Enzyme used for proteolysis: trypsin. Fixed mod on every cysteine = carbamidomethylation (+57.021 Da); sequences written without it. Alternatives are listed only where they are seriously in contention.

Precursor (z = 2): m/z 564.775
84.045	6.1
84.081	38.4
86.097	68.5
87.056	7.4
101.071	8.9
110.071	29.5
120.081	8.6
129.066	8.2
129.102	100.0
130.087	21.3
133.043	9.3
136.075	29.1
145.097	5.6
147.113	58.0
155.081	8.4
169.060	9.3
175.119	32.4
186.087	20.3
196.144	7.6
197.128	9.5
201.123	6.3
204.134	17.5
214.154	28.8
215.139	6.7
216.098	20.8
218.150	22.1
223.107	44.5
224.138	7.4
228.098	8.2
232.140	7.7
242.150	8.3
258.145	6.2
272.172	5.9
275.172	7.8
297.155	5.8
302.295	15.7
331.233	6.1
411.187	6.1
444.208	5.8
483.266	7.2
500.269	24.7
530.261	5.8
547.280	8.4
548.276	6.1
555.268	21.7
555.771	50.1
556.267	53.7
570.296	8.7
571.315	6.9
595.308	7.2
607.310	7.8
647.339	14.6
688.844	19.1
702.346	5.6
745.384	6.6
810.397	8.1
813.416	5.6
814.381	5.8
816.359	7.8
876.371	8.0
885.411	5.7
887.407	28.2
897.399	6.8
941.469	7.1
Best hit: QLADMSHAAGK
Est. probability: 99%
Molecular formula: C46H77N15O16S
Theoretical neutral mass: 1127.5393 Da
Matched intensity: 55%
Backbone bonds with an ion: 7 of 10
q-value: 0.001
Peaks accounted for: y1-H2O = 129.10, immonium L/I = 86.10, y1 = 147.11, prec-NH3++ = 556.27, prec-H2O++ = 555.77, immonium K-NH3 = 84.08, immonium H = 110.07, a2 = 214.15, y9 = 887.41, y1-NH3 = 130.09, y2 = 204.13, a1 = 101.07, y6 = 570.30, b2 = 242.15, int. AG = 129.07, y3 = 275.17, y8 = 816.36, b2-H2O = 224.14, y5 = 483.27, y3-NH3 = 258.15, immonium Q-NH3 = 84.05, b4-NH3 = 411.19, y9++ = 444.21